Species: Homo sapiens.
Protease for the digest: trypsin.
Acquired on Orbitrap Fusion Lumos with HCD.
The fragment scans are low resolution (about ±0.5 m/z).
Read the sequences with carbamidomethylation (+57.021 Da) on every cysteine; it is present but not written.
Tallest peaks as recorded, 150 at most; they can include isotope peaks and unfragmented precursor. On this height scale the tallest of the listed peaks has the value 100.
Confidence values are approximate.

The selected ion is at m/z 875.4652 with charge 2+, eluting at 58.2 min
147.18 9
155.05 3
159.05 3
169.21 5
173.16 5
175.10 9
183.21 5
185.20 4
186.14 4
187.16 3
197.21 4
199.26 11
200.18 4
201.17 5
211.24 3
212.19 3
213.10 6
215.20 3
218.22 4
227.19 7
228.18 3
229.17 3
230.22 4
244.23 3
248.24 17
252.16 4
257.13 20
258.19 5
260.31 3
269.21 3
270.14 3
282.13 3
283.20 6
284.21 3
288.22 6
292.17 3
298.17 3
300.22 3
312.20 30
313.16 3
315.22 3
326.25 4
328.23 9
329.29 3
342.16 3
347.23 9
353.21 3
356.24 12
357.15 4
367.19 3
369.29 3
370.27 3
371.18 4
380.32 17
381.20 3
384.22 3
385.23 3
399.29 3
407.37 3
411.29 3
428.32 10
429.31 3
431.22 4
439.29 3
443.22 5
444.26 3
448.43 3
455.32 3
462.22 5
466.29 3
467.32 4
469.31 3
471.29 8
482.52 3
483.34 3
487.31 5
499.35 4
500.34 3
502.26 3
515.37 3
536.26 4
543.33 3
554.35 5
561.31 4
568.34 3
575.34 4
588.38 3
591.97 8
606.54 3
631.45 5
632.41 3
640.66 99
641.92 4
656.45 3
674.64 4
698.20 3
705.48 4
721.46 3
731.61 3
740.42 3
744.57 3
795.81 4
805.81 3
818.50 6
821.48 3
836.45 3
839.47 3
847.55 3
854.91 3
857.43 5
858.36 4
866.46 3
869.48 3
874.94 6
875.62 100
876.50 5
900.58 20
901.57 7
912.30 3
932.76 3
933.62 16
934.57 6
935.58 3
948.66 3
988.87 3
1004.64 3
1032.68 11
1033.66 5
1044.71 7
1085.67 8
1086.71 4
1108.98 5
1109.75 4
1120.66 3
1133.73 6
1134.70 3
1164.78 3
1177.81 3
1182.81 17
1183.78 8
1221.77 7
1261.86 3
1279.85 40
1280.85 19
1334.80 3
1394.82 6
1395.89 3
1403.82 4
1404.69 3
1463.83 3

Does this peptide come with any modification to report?
Yes. Modification entry: formylation on the N-terminus.

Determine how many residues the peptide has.
16 residues in total.

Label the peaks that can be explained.
147.18: y1 +K; 248.24: y2 +T; 347.23: y3 +V; 575.34: y5 +ID; 900.58: y8 +PEV; 1085.67: y10 +GK; 1182.81: y11 +P; 1279.85: y12 +P; 640.66: y12^2; 1394.82: y13 +D; 257.13: b2 +[Formyl]-MP; 356.24: b3 +V; 471.29: b4 +D; 568.34: b5 +P; 1403.82: b13; 230.22: y2-H2O; 656.45: y6-H2O; 1164.78: y11-H2O; 229.17: a2; 328.23: a3; 443.22: a4; 357.15: b3 M+1; 901.57: y8 M+1; 1086.71: y10 M+1; 1183.78: y11 M+1; 1280.85: y12 M+1; 1395.89: y13 M+1; 1404.69: b13 M+1

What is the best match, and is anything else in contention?
[Formyl]-MPVDPPGKPEVIDVTK
Estimated probability: 90%

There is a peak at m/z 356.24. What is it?
The ion b3 gives the peak at m/z 356.24; it corresponds to the first 3 residues (MPV), charge 1+.